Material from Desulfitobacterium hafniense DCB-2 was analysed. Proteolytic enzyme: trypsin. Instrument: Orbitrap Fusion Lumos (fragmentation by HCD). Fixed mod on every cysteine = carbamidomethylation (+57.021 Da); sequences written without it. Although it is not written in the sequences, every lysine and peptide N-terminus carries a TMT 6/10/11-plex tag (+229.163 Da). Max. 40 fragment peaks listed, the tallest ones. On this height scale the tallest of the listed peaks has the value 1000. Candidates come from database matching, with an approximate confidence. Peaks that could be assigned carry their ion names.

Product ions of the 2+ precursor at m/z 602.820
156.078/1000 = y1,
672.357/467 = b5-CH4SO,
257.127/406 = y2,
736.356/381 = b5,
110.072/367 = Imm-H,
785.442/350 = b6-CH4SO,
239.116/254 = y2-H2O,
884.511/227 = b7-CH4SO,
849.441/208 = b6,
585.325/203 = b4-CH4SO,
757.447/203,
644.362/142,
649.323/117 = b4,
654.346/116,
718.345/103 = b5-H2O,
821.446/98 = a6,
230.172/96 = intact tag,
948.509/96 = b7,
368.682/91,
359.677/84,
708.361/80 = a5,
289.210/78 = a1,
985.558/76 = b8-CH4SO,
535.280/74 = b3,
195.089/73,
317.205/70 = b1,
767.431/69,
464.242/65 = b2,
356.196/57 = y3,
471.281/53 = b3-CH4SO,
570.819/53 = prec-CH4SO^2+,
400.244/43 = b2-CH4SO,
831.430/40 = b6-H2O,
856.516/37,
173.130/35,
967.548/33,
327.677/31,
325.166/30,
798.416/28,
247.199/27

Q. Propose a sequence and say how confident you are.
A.
1. SM[Oxidation]ANSIVTH: 99%

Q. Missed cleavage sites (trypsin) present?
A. There are none.